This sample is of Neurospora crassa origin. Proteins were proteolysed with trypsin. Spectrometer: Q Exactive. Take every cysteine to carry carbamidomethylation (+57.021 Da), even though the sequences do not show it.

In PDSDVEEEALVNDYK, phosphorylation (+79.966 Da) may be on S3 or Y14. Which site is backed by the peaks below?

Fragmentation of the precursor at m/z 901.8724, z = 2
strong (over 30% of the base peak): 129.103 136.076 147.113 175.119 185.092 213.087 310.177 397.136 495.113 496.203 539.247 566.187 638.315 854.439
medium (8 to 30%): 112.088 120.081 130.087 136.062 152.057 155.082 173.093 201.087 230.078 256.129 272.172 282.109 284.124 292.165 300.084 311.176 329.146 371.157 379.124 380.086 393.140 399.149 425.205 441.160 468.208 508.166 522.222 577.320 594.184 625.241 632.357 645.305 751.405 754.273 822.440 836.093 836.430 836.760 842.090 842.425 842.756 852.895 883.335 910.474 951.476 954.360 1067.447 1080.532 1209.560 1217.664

When tested against y2 at 310.177, b4 at 495.113 and y4 at 539.247, the placement at S3 holds and the placement at Y14 does not. Assigned site S3: PDS[+79.9663]DVEEEALVNDYK.

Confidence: firm
Fragment assignments:
| m/z | ion |
|---|---|
| 147.113 | y1 |
| 310.177 | y2 |
| 425.205 | y3 |
| 539.247 | y4 |
| 638.315 | y5 |
| 751.405 | y6 |
| 822.440 | y7 |
| 951.476 | y8 |
| 1080.532 | y9 |
| 1209.560 | y10 |
| 213.087 | b2 |
| 380.086 | b3 |
| 495.113 | b4 |
| 594.184 | b5 |
| 129.103 | y1-H2O |
| 130.087 | y1-NH3 |
| 292.165 | y2-H2O |
| 522.222 | y4-NH3 |
| 282.109 | b3-H3PO4 |
| 397.136 | b4-H3PO4 |
| 496.203 | b5-H3PO4 |
| 625.241 | b6-H3PO4 |
| 883.335 | b8-H3PO4 |
| 954.360 | b9-H3PO4 |
| 1067.447 | b10-H3PO4 |
| 185.092 | a2 |
| 566.187 | a5 |
| 852.895 | parent-H3PO4++ |
| 173.093 | EA-CO internal |
| 201.087 | EA internal |
| 230.078 | ND internal |
| 329.146 | VND internal |
| 393.140 | NDY internal |
| 136.076 | imm(Y) |